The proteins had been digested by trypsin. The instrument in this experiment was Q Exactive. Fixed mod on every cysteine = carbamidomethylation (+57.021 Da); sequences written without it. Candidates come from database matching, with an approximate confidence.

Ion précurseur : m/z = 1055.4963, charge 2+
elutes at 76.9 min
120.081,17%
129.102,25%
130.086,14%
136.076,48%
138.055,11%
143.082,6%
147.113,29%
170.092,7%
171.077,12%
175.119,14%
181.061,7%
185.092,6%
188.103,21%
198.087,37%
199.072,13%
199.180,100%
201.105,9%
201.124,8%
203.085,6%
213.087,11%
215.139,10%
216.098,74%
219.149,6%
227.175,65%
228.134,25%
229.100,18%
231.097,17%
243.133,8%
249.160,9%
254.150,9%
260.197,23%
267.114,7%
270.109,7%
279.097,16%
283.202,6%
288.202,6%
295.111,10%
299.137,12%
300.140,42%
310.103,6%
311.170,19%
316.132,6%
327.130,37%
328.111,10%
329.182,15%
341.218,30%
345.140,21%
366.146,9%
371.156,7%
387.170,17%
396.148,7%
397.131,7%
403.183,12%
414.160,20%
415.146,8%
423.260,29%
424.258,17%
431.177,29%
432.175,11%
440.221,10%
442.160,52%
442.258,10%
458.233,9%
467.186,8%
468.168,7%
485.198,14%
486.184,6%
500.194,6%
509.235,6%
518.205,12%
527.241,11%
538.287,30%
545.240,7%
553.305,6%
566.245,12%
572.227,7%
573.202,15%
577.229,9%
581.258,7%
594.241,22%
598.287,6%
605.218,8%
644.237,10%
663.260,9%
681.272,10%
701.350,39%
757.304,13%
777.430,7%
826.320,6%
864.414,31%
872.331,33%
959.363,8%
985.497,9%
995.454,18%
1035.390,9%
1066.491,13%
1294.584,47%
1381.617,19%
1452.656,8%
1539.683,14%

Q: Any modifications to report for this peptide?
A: No reportable modification.

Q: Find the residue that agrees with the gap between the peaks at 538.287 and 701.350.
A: Gap: 163.063 | Match: tyrosine (Y) | Residue mass: 163.063

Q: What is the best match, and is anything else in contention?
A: IINTESASPMAMYYDYIK [secure]

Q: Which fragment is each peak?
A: a2 = 199.180 | b2 = 227.175 | internal YYD = 442.160 | immonium Y = 136.076 | y10 = 1294.584 | internal PMA = 300.140 | y5 = 701.350 | internal NTE-H2O = 327.130 | y6 = 864.414 | b3 = 341.218 | y4 = 538.287 | internal PMAM = 431.177 | y3 = 423.260 | y1 = 147.113 | y1-H2O = 129.102 | y2 = 260.197 | internal PMAMY = 594.241 | internal NTE = 345.140 | internal INT-H2O = 311.170 | y11 = 1381.617 | y7 = 995.454 | internal ASPM = 387.170 | b4-H2O = 424.258 | internal MYYD = 573.202 | internal INT = 329.182 | y1-NH3 = 130.086 | y13 = 1539.683 | y8 = 1066.491 | internal PMAMYY = 757.304 | internal NTES = 432.175 | internal AMY = 366.146 | y12 = 1452.656 | internal SPM = 316.132

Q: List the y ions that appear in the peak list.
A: y1, y2, y3, y4, y5, y6, y7, y8, y10, y11, y12 and y13.

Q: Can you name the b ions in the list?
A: b2 and b3.

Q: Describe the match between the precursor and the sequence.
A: m/z (calc) = 1055.4972; error = -0.9 ppm.